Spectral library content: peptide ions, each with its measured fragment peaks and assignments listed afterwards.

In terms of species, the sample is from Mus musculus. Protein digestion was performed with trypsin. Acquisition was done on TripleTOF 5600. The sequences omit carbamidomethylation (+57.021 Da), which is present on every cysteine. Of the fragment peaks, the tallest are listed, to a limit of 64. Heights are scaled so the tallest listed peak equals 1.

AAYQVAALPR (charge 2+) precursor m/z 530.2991
527.328 <1.000> <y(5)>,
626.398 <0.887> <y(6)>,
754.455 <0.359> <y(7)>,
456.297 <0.284> <y(4)>,
136.076 <0.263> <Imm-Y>,
292.130 <0.231> <int. YQ>,
272.171 <0.210> <y(2)>,
385.257 <0.183> <y(3)>,
917.513 <0.156> <y(8)>,
533.269 <0.154> <b(5)>,
434.201 <0.120> <b(4)>,
255.143 <0.118> <y(2)-NH3>,
459.270 <0.118> <y(8) 2+>,
737.431 <0.105> <y(7)-NH3>,
306.145 <0.101> <b(3)>,
788.422 <0.091> <b(8)>,
505.274 <0.084> <a(5)>,
323.177 <0.075>,
675.343 <0.070> <b(7)>,
604.305 <0.059> <b(6)>,
363.168 <0.053> <int. AYQ>,
462.232 <0.052> <int. AYQV>,
181.096 <0.051>,
391.194 <0.051> <int. YQV>,
450.756 <0.050> <y(8)-NH3 2+>,
275.099 <0.043>,
368.732 <0.043>,
516.246 <0.040> <b(5)-NH3>,
353.180 <0.038>,
325.186 <0.038>,
377.737 <0.036> <y(7) 2+>,
115.087 <0.033> <a(2)>,
143.083 <0.032> <b(2)>,
370.211 <0.031> <int. QVAA>,
488.253 <0.031>,
424.212 <0.030>,
368.225 <0.029> <y(3)-NH3>,
242.149 <0.027> <int. VAA>,
299.169 <0.026> <int. QVA>,
282.149 <0.024>,
1041.585 <0.024>,
377.201 <0.024>,
417.195 <0.023>,
228.128 <0.021>,
736.453 <0.021>,
900.497 <0.021> <y(8)-NH3>,
466.246 <0.021>,
235.107 <0.019> <int. AY>,
587.283 <0.019> <b(6)-NH3>,
918.536 <0.019>,
389.199 <0.019>,
998.545 <0.017>,
261.120 <0.017>,
175.119 <0.017> <y(1)>,
207.115 <0.017>,
355.229 <0.017>,
490.237 <0.017>,
352.195 <0.016>,
515.270 <0.016> <b(5)-H2O>,
811.396 <0.016>,
988.561 <0.014> <y(9)>,
239.116 <0.014>,
534.286 <0.014>,
559.300 <0.014>
How sure: 99%

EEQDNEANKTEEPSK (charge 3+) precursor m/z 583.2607
1361.631 <1.000> <y(12)>,
331.201 <0.745> <y(3)>,
690.339 <0.516> <y(6)>,
1489.704 <0.455> <y(13)>,
1343.582 <0.441>,
737.338 <0.345>,
932.464 <0.315> <y(8)>,
1471.700 <0.314> <y(13)-H2O>,
129.104 <0.312> <y(1)-H2O>,
923.423 <0.311>,
673.305 <0.293> <y(6)-NH3>,
1454.689 <0.275>,
369.134 <0.252>,
502.267 <0.252> <y(9) 2+>,
922.390 <0.252>,
1003.526 <0.252> <y(9)>,
1132.557 <0.212> <y(10)>,
195.076 <0.189>,
226.103 <0.189>,
420.149 <0.189>,
466.751 <0.189> <y(8) 2+>,
623.845 <0.189>,
629.299 <0.189>,
1114.485 <0.189>,
241.079 <0.186> <b(2)-H2O>,
497.244 <0.186>,
267.148 <0.143>,
792.320 <0.143> <b(14)-H2O 2+>,
130.067 <0.127>,
425.162 <0.127>,
209.088 <0.126>,
231.089 <0.126>,
234.143 <0.126> <y(2)>,
244.125 <0.126>,
245.101 <0.126>,
359.129 <0.126>,
430.159 <0.126> <int. DNEA>,
443.247 <0.126>,
491.213 <0.126>,
709.247 <0.126>,
717.257 <0.126>,
720.294 <0.126>,
724.366 <0.126>,
727.212 <0.126>,
784.333 <0.126>,
787.318 <0.126>,
893.353 <0.126>,
903.352 <0.126>,
975.439 <0.126>,
1013.450 <0.126>,
736.852 <0.096>,
995.434 <0.096>
How sure: 99%

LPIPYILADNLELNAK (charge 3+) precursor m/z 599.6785
574.323 <1.000> <y(5)>,
697.428 <0.708> <b(6)>,
374.207 <0.545> <int. IPY>,
445.264 <0.473>,
556.336 <0.461>,
261.124 <0.418>,
687.420 <0.380>,
810.497 <0.338> <b(7)>,
1110.624 <0.336> <b(10)>,
987.510 <0.332> <y(9)>,
899.464 <0.252> <y(8)-NH3>,
669.424 <0.251>,
233.125 <0.250>,
584.345 <0.209> <b(5)>,
916.511 <0.209>,
414.225 <0.170>,
392.285 <0.169>,
301.152 <0.167>,
339.162 <0.167>,
487.305 <0.167>,
211.144 <0.165> <b(2)>,
332.192 <0.150> <y(3)>,
768.443 <0.128>,
784.471 <0.128>,
324.224 <0.127> <b(3)>,
524.281 <0.127>,
543.226 <0.127>,
801.416 <0.127>,
970.524 <0.127>,
996.559 <0.125> <b(9)>,
225.110 <0.096>,
541.287 <0.096>,
634.328 <0.096>,
728.925 <0.096>,
527.261 <0.085>,
787.419 <0.085>,
1083.580 <0.085> <y(10)-NH3>,
284.107 <0.085>,
315.147 <0.085>,
346.206 <0.085>,
400.233 <0.085>,
405.770 <0.085>,
428.237 <0.085>,
471.275 <0.085>,
480.204 <0.085>,
494.218 <0.085>,
508.319 <0.085>,
770.397 <0.085>,
1066.587 <0.085>,
1093.583 <0.085> <b(10)-NH3>
How sure: 99%